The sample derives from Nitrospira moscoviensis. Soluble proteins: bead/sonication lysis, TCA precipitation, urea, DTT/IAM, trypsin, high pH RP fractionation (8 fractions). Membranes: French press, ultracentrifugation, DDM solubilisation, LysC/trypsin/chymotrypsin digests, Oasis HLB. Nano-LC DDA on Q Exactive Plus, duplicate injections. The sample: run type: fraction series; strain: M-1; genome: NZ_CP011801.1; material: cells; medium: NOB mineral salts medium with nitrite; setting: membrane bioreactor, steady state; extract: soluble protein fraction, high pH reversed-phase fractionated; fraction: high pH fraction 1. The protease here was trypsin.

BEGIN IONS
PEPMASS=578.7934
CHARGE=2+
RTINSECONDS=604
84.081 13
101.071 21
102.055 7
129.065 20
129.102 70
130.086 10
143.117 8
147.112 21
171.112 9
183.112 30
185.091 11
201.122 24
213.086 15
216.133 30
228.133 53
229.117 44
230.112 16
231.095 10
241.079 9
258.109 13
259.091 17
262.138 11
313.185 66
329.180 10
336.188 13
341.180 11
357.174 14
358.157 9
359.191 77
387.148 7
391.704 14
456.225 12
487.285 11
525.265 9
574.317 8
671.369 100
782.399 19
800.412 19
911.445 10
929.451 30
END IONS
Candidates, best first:
* GAVEEPSKPDK, probability 0.99
Elemental formula: C49H81N13O19
Share of listed intensity explained: 93%
Bonds covered: 9 of 10
Protein match: Translation initiation factor IF-2 (infB, A0A0K2GJQ7)
Location: 71-81
Assigned peaks: 147.112 y1 +K, 262.138 y2 +D, 359.191 y3 +P, 487.285 y4 +K, 574.317 y5 +S, 671.369 y6 +P, 336.188 y6^2, 800.412 y7 +E, 929.451 y8 +E, 129.065 b2 +GA, 228.133 b3 +V, 357.174 b4 +E, 129.102 y1-H2O, 130.086 y1-NH3, 341.180 y3-H2O, 782.399 y7-H2O, 391.704 y7-H2O^2, 911.445 y8-H2O, 456.225 y8-H2O^2, 101.071 a2, 329.180 a4, 143.117 internal AV-CO, 171.112 internal AV, 185.091 internal PS, 201.122 internal VE-CO, 213.086 internal PD, 216.133 internal SK, 229.117 internal VE, 231.095 internal EE-CO, 241.079 internal EE-H2O, 259.091 internal EE, 313.185 internal PSK, 358.157 internal VEE, 525.265 internal PSKPD, 84.081 immonium K-NH3, 102.055 immonium E